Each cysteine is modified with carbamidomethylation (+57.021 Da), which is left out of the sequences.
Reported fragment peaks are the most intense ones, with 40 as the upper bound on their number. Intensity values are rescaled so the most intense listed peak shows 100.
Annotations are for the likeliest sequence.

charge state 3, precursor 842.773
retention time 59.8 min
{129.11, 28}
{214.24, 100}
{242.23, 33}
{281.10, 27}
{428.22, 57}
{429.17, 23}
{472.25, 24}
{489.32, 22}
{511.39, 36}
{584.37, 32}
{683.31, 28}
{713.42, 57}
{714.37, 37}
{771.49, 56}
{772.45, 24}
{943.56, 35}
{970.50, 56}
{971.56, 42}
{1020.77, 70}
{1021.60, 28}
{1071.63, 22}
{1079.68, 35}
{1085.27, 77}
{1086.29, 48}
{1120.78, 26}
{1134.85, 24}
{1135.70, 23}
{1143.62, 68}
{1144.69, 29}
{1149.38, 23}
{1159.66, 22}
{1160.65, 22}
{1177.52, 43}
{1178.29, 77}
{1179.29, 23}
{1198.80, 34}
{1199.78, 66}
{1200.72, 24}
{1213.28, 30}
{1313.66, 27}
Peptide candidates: not identified

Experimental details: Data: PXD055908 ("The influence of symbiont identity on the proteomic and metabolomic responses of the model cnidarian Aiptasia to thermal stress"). Source species: Exaiptasia diaphana. Recorded for this sample: material: host tissue fraction (symbionts removed). The digestion used trypsin. The instrument in this experiment was Orbitrap Fusion Lumos; ions were fragmented by HCD. Fragment tolerance: 0.5 m/z.